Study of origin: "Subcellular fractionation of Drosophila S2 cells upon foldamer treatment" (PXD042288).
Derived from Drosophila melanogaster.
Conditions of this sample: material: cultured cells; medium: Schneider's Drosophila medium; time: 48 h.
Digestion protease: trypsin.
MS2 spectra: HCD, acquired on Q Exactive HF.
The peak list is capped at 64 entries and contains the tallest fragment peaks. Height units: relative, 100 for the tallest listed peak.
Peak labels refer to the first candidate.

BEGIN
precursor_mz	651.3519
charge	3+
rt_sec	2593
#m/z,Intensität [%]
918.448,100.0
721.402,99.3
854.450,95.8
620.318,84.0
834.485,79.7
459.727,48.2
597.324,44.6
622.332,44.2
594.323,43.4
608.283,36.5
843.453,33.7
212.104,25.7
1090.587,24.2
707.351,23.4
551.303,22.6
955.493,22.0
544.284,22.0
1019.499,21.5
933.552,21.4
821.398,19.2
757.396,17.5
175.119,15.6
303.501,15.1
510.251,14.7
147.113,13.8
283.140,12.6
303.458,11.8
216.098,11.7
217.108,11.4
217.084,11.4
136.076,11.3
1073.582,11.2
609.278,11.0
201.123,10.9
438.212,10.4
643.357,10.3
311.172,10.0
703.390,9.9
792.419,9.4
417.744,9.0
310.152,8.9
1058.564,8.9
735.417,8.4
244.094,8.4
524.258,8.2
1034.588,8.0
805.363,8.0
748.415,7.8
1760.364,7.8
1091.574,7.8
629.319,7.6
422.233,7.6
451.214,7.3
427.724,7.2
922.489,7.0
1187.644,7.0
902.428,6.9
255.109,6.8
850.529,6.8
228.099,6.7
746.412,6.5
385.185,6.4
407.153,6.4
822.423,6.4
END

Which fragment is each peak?
* 175.119 = y1 +R
* 608.283 = y5
* 707.351 = y6 +V
* 821.398 = y7 +N
* 918.448 = y8 +P
* 459.727 = y8++
* 1019.499 = y9 +T
* 510.251 = y9++
* 310.152 = b3 +TAH
* 438.212 = b4 +Q
* 622.332 = b6 +LA
* 721.402 = b7 +V
* 834.485 = b8 +L
* 417.744 = b8++
* 933.552 = b9 +V
* 1034.588 = b10 +T
* 544.284 = y5-CH4SO
* 643.357 = y6-CH4SO
* 757.396 = y7-CH4SO
* 854.450 = y8-CH4SO
* 451.214 = y8-NH3++
* 955.493 = y9-CH4SO
* 703.390 = b7-H2O
* 201.123 = internal VT
* 212.104 = internal PN
* 216.098 = internal SQ
* 311.172 = internal PNV

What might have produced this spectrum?
TAHQLAVLVTPNVSQAM[Oxidation]R (prob. 99%)

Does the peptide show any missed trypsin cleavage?
No.

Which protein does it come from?
glycogenin glucosyltransferase (Gyg, A0A0B4LFW5), residues 31 to 48; the same sequence is also encoded elsewhere (other genes: 1).

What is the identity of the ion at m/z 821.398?
Peak at m/z 821.398, assigned y7: the last 7 residues (NVSQAMR), charge 1+.

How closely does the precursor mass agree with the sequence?
With a calculated m/z of 651.3509, the error comes to +1.5 ppm.